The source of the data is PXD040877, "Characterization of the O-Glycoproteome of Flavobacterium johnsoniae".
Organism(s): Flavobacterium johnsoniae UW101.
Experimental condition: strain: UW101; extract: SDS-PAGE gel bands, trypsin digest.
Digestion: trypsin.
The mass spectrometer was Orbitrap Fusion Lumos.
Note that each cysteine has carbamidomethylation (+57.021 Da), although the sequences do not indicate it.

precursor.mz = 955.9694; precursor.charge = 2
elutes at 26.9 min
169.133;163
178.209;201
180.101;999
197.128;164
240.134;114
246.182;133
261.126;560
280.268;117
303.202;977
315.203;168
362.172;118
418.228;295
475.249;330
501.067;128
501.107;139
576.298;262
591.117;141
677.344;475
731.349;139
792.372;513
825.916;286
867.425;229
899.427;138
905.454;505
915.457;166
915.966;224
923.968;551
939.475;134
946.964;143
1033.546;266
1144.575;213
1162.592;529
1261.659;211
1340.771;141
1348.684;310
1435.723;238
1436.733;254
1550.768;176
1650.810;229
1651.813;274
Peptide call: IM[+15.9949]TNSSVEKIDTTGN[+0.9840]GVK (0.99)
Mods: oxidation on M2 and deamidation on N15
Explained intensity: 72%
Backbone bonds with an ion: 16 of 17
From protein: Dihydrolipoyl dehydrogenase (Fjoh_4676, A5FAU2)
Residues: 229-246
Species: Flavobacterium johnsoniae
Neutral mass: 1909.924 Da
Order not fixed by the main ion series: V17-K18
Peaks accounted for:
197.128  b2-CH4SO
246.182  y2
261.126  b2
303.202  y3
362.172  b3
418.228  y4
475.249  y5
576.298  y6
677.344  y7
792.372  y8
825.916  y16++
867.425  y17-CH4SO++
899.427  y17++
905.454  y9
923.968  prec-CH4SO++
946.964  prec-H2O++
1033.546  y10
1144.575  y11-H2O
1162.592  y11
1261.659  y12
1348.684  y13
1435.723  y14
1436.733  y14 isotope
1650.810  y16
1651.813  y16 isotope